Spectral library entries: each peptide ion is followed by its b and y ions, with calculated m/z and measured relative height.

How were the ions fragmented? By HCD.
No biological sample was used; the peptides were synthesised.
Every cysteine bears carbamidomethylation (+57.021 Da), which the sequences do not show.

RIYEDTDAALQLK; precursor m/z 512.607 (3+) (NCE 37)
147.113[20] "y1+"
260.197[33] "y2+"
270.192[21] "b2+"
281.653[1] "b4++"
388.255[17] "y3+"
389.690[3] "b6++"
433.256[45] "b3+"
447.204[1] "b7++"
501.340[45] "y4+"
562.298[57] "b4+"
572.377[51] "y5+"
643.414[38] "y6+"
677.325[100] "b5+"
758.441[22] "y7+"
778.373[11] "b6+"
859.488[2] "y8+"
893.400[62] "b7+"
964.437[9] "b8+"
1035.474[5] "b9+"

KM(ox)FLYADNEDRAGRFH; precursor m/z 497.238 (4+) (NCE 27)
156.077[4] "y1+"
276.138[3] "b2+"
350.180[2] "b5++"
367.844[4] "y9+++"
372.207[5] "y6++"
385.699[1] "b6++"
406.187[6] "y10+++"
423.206[12] "b3+"
429.720[6] "y7++"
429.866[10] "y11+++"
484.220[4] "y12+++"
494.241[8] "y8++"
536.290[47] "b4+"
551.263[35] "y9++"
608.776[76] "y10++"
644.295[100] "y11++"
699.353[22] "b5+"
725.827[22] "y12++"
770.391[2] "b6+"
782.369[2] "y13++"
885.417[2] "b7+"

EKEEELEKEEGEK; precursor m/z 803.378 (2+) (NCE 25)
147.113[33] "y1+"
258.145[34] "b2+"
276.155[11] "y2+"
333.177[69] "y3+"
387.187[45] "b3+"
462.219[41] "y4+"
516.230[30] "b4+"
591.262[44] "y5+"
645.273[13] "b5+"
665.804[21] "b11++"
674.809[88] "y11++"
719.357[83] "y6+"
730.325[56] "b12++"
738.857[84] "y12++"
758.357[11] "b6+"
848.400[46] "y7+"
887.399[30] "b7+"
961.484[62] "y8+"
1015.494[16] "b8+"
1090.526[66] "y9+"
1144.537[29] "b9+"
1219.569[93] "y10+"
1273.579[47] "b10+"
1330.601[14] "b11+"
1348.611[100] "y11+"
1459.643[31] "b12+"

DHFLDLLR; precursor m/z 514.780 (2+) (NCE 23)
175.119[8] "y1+"
253.093[100] "b2+"
288.203[2] "y2+"
400.162[34] "b3+"
401.287[16] "y3+"
457.266[36] "y7++"
513.246[8] "b4+"
516.314[17] "y4+"
628.273[9] "b5+"
629.398[38] "y5+"
741.357[2] "b6+"
776.466[83] "y6+"
854.441[2] "b7+"

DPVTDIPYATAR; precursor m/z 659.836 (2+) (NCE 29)
175.119[3] "y1+"
213.087[26] "b2+"
246.156[2] "y2+"
312.155[30] "b3+"
339.682[2] "y6++"
347.204[2] "y3+"
413.203[16] "b4+"
418.241[2] "y4+"
528.230[24] "b5+"
581.304[3] "y5+"
602.322[3] "y11++"
641.314[14] "b6+"
678.357[100] "y6+"
791.441[26] "y7+"
906.468[28] "y8+"
1007.516[58] "y9+"
1106.584[10] "y10+"

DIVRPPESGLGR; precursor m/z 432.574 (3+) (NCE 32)
175.119[11] "y1+"
229.118[5] "b2+"
232.140[3] "y2+"
345.224[1] "y3+"
358.190[2] "y7++"
402.246[4] "y4+"
406.717[11] "y8++"
476.248[3] "b9++"
484.288[3] "b4+"
484.767[16] "y9++"
489.278[12] "y5+"
534.301[100] "y10++"
590.844[2] "y11++"
618.321[3] "y6+"
715.373[5] "y7+"
812.426[26] "y8+"

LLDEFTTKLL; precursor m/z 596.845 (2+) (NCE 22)
132.102[23] "y1+"
227.175[52] "b2+"
245.186[36] "y2+"
342.202[11] "b3+"
373.281[7] "y3+"
471.245[15] "b4+"
474.329[7] "y4+"
474.755[26] "b8++"
531.297[37] "b9++"
540.303[7] "y9++"
575.376[21] "y5+"
618.313[15] "b5+"
719.361[6] "b6+"
722.445[26] "y6+"
820.409[11] "b7+"
851.487[16] "y7+"
948.504[63] "b8+"
966.514[100] "y8+"
1061.588[47] "b9+"
1079.598[11] "y9+"

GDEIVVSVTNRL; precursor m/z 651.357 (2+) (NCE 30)
132.102[5] "y1+"
173.056[26] "b2+"
288.203[2] "y2+"
302.098[71] "b3+"
402.246[7] "y3+"
415.182[39] "b4+"
503.294[27] "y4+"
514.251[22] "b5+"
585.809[2] "b11++"
602.362[21] "y5+"
613.319[5] "b6+"
689.394[84] "y6+"
700.351[1] "b7+"
788.462[100] "y7+"
887.531[62] "y8+"
1000.615[5] "y9+"

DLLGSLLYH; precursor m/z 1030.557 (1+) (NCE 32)
156.077[100] "y1+"
229.118[22] "b2+"
319.140[92] "y2+"
342.202[23] "b3+"
399.224[21] "b4+"
432.224[37] "y3+"
486.256[44] "b5+"
545.308[13] "y4+"
599.340[44] "b6+"
632.340[8] "y5+"
689.362[17] "y6+"
712.424[20] "b7+"
802.446[7] "y7+"
875.487[4] "b8+"
915.530[3] "y8+"

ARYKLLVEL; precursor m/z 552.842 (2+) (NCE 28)
132.102[12] "y1+"
228.146[6] "b2+"
261.145[28] "y2+"
316.698[2] "b5++"
360.213[16] "y3+"
373.240[20] "b6++"
391.209[4] "b3+"
422.774[61] "b7++"
473.297[73] "y4+"
487.295[88] "b8++"
519.304[16] "b4+"
632.388[30] "b5+"
745.472[65] "b6+"
844.540[100] "b7+"
877.539[4] "y7+"
973.583[11] "b8+"

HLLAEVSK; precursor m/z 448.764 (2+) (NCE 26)
147.113[17] "y1+"
234.145[29] "y2+"
251.150[81] "b2+"
333.213[15] "y3+"
364.234[9] "b3+"
375.711[2] "b7++"
435.271[6] "b4+"
462.256[4] "y4+"
533.293[16] "y5+"
564.314[26] "b5+"
646.377[100] "y6+"
663.382[21] "b6+"
750.414[10] "b7+"
759.461[45] "y7+"

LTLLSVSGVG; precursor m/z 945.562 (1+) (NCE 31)
215.139[51] "b2+"
319.161[24] "y4+"
328.223[100] "b3+"
418.230[12] "y5+"
441.307[44] "b4+"
528.339[37] "b5+"
627.408[17] "b6+"
771.461[20] "b8+"